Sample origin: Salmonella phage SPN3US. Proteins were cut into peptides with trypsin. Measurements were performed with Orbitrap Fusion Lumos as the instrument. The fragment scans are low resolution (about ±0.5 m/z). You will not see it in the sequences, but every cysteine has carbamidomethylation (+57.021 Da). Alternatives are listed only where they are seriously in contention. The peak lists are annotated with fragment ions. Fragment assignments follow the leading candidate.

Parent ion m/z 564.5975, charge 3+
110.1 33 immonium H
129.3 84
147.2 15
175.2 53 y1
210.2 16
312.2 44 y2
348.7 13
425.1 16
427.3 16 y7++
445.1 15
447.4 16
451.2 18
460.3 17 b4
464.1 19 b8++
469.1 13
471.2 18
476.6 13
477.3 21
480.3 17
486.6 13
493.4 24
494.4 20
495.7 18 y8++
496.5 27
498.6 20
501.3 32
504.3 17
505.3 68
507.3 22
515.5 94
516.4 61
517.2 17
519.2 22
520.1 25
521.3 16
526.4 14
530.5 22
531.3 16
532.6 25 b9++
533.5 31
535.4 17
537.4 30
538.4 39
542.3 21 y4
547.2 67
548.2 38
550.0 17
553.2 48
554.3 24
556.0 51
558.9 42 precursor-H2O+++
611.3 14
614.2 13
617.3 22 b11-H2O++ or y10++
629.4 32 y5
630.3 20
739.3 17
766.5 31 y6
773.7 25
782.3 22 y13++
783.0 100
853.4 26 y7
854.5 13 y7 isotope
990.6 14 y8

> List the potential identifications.
KSEDIEHSHSTEHR (0.99)

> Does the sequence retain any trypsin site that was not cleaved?
1; cleavage was missed after K1.

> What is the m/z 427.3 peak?
m/z 427.3, ion y7++, the last 7 residues (SHSTEHR), charge 2+.

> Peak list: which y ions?
y1, y2, y4, y5, y6, y7, y8 and y13.

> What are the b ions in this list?
b4, b8 and b9.